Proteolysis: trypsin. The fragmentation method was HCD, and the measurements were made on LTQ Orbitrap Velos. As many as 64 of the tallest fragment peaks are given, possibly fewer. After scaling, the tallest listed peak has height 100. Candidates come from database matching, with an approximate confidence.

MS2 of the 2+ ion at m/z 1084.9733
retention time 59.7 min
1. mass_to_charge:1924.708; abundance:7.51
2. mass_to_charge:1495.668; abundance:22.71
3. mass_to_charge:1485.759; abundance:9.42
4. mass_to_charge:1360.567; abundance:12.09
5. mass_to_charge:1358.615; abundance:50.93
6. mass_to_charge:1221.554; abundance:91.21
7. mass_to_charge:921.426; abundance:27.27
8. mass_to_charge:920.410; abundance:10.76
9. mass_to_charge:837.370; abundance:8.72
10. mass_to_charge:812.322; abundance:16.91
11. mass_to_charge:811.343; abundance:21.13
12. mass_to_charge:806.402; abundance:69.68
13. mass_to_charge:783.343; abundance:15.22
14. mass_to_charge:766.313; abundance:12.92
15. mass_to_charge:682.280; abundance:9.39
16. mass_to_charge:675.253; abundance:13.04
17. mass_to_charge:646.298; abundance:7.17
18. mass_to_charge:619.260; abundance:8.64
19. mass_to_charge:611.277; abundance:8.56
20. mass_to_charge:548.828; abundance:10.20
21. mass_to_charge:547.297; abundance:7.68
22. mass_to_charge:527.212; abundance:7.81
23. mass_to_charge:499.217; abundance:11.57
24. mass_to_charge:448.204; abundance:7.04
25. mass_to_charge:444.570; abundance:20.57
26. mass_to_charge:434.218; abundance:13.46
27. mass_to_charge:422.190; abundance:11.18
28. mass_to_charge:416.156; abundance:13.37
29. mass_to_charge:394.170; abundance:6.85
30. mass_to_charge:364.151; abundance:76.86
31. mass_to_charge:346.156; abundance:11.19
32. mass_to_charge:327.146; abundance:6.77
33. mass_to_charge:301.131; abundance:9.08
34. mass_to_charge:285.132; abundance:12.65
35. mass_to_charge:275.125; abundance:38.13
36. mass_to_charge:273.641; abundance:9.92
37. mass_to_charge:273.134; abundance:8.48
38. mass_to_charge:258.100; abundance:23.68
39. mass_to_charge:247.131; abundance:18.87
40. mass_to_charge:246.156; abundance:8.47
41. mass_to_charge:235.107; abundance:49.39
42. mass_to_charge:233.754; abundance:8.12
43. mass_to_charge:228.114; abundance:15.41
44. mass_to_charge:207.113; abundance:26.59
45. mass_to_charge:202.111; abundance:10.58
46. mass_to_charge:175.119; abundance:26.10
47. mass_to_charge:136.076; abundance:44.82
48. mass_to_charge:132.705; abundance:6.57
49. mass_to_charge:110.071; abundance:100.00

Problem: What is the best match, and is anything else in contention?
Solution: YAEYFHHHYDMQLAGMR, 0.99

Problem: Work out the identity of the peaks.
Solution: immonium H (110.07), immonium Y (136.08), y1 (175.12), a2 (207.11), b2 (235.11), internal-HH-28 (247.13), internal-HY-28 (273.13), internal-HH (275.13), internal-HY (301.13), y3-17 (346.16), b3 (364.15), internal-HYD (416.16), internal-FHH (422.19), y4 (434.22), a4 (499.22), b4 (527.21), y5 (547.30), y10^2+ (611.28), b10^2+ (682.28), a6 (783.34), y7 (806.40), b6 (811.34), y8 (921.43), y10 (1221.55), y11 (1358.62), y12 (1495.67)